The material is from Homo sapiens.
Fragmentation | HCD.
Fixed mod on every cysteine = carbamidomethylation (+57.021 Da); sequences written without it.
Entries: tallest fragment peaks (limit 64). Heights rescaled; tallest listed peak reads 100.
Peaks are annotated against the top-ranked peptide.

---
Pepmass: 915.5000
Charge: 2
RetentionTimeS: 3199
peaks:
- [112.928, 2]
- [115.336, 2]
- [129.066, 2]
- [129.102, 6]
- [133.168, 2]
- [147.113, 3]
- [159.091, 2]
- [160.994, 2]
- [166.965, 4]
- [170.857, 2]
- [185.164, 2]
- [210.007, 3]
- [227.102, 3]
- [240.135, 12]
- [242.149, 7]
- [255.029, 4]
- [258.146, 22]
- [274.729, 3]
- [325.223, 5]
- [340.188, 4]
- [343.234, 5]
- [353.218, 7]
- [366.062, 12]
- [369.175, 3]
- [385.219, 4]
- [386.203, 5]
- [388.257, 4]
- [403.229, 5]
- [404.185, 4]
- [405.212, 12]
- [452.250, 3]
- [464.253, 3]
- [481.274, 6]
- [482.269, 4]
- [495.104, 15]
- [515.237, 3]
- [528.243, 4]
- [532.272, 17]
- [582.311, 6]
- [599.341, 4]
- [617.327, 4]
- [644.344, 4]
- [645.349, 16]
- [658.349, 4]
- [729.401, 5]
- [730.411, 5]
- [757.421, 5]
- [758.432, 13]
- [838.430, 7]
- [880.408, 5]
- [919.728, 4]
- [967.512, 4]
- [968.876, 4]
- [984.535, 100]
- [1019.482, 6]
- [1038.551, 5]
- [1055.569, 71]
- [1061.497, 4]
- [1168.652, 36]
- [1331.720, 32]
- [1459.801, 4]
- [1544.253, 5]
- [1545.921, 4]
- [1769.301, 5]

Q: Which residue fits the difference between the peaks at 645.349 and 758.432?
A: Peak-to-peak difference 113.083; matches leucine or isoleucine (L/I), residue mass 113.084.

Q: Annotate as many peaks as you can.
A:
147.11	y1 +K
403.23	y3 +QQ
532.27	y4 +E
645.35	y5 +L
758.43	y6 +L
984.54	y8 +PE
1055.57	y9 +A
1168.65	y10 +L
1331.72	y11 +Y
1459.80	y12 +Q
258.15	b3 +VGT
385.22	y3-18
386.20	y3-17
515.24	y4-17
967.51	y8-17
1038.55	y9-17
240.14	b3-18
353.22	b4-18
481.27	b5-18
482.27	b5-17
644.34	b6-18
757.42	b7-18
129.10	a2
227.10	int PE
242.15	int LQ
340.19	int PEL
405.21	int LQY
582.31	int PELLE

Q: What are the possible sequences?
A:
1. VGTLQYLAPELLEQQK: probable, 90%